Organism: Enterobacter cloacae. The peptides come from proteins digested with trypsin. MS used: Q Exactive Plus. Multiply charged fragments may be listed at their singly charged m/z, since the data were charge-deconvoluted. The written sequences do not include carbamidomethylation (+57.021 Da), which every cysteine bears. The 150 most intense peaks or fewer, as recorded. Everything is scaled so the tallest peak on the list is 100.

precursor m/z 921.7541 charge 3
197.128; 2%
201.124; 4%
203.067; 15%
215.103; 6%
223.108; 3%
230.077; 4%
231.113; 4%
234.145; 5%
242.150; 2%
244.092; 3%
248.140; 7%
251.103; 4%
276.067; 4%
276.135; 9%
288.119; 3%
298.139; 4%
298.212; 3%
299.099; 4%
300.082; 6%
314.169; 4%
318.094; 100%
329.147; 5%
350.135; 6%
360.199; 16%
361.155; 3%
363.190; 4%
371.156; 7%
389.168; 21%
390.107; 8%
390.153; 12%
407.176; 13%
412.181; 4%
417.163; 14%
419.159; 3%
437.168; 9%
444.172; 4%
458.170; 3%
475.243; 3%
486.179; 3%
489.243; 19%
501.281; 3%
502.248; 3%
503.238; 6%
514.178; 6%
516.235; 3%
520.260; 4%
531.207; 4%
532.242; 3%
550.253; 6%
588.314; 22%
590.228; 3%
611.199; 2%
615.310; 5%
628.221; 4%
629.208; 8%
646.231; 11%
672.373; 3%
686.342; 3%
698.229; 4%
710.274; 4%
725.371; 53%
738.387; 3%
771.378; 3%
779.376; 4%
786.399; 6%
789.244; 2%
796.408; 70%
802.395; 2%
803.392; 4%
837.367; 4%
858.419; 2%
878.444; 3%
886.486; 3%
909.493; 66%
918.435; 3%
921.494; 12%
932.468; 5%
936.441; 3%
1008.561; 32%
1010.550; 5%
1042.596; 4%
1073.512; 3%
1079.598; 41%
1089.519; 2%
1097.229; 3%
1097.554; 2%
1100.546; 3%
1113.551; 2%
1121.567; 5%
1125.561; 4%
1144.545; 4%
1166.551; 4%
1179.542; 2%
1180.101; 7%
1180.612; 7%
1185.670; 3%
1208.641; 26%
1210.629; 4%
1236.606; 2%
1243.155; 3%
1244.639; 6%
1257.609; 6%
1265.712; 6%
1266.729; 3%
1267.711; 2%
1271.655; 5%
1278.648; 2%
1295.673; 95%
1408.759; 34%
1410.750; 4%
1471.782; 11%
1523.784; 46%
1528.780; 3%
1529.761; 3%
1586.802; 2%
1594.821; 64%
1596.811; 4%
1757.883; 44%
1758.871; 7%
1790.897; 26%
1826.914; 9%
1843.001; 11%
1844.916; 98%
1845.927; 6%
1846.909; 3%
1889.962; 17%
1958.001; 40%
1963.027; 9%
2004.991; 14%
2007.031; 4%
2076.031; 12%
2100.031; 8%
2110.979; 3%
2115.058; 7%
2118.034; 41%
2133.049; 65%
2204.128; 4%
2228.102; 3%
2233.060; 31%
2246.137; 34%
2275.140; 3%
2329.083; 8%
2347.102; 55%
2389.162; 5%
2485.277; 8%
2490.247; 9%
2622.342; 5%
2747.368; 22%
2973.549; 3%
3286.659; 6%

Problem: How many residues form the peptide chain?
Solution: Length: 25 residues.

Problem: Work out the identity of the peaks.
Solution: 360.199 is y3 +GQR, 489.243 is y4 +E, 588.314 is y5 +V, 725.371 is y6 +H, 363.190 is y6^2, 796.408 is y7 +A, 909.493 is y8 +I, 1008.561 is y9 +V, 1079.598 is y10 +A, 1208.641 is y11 +E, 1295.673 is y12 +S, 1408.759 is y13 +I, 1523.784 is y14 +D, 1594.821 is y15 +A, 1757.883 is y16 +Y, 1844.916 is y17 +S, 1958.001 is y18 +L, 2118.034 is y19 +C, 2233.060 is y20 +D, 2347.102 is y21 +N, 203.067 is b2 +SD, 318.094 is b3 +D, 417.163 is b4 +V, 531.207 is b5 +N, 646.231 is b6 +D, 779.376 is y7-NH3, 1278.648 is y12-NH3, 1826.914 is y17-H2O, 2100.031 is y19-H2O, 2329.083 is y21-H2O, 300.082 is b3-H2O, 514.178 is b5-NH3, 628.221 is b6-H2O, 629.208 is b6-NH3, 789.244 is b7-NH3, 389.168 is a4, 201.124 is internal LS, 215.103 is internal DV, 223.108 is internal SY-CO, 230.077 is internal ND, 251.103 is internal SY, 276.067 is internal DC, 288.119 is internal SEA, 329.147 is internal DVN, 350.135 is internal YAD, 361.155 is internal CLS, 390.107 is internal NDC, 437.168 is internal SYAD, 444.172 is internal DDVN, 1845.927 is y17 M+1

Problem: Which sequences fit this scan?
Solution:
1. SDDVNDCLSYADISEAVIAHVEGQR - confident

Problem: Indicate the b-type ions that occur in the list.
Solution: b2, b3, b4, b5 and b6.

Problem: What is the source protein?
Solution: 7,8-dihydroneopterin aldolase (folB, A0A7H8UE74), residues 44 to 68.

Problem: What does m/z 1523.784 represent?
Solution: What appears at m/z 1523.784 is y14, namely the last 14 residues (DISEAVIAHVEGQR), charge 1+.